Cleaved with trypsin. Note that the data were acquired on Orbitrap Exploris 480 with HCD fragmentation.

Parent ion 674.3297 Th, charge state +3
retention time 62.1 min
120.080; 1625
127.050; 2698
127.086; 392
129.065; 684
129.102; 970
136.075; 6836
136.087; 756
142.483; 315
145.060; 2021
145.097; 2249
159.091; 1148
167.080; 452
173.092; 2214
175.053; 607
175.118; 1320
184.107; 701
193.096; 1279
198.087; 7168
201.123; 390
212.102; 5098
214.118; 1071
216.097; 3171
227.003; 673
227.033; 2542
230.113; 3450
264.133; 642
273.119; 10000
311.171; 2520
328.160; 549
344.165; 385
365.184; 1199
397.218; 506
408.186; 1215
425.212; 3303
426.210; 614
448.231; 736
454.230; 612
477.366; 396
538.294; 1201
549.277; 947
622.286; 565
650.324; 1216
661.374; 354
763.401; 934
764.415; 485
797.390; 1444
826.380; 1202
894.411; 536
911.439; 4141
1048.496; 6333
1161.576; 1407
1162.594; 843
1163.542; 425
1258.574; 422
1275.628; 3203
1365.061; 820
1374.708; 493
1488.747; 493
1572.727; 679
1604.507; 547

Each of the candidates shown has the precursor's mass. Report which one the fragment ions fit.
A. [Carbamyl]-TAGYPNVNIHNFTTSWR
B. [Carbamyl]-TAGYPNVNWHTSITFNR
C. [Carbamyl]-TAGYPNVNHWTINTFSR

Select A ([Carbamyl]-TAGYPNVNIHNFTTSWR). The matched b and y ions number 14 for A, 8 for B and 8 for C.

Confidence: 0.90
Ion assignments: F immonium 120.080, AG internal 129.065, Y immonium 136.075, b1 145.060, W immonium 159.091, y1 175.118, PN-CO internal 184.107, b2-H2O 198.087, PN internal 212.102, NV internal 214.118, b2 216.097, b3 273.119, PNV internal 311.171, NVN internal 328.160, y2-NH3 344.165, PNVN internal 425.212, y3 448.231, PNVNI internal 538.294, y4 549.277, y5 650.324, y6 797.390, y7-NH3 894.411, y7 911.439, y8 1048.496, y9 1161.576, y10-NH3 1258.574, y10 1275.628, y11 1374.708, y12 1488.747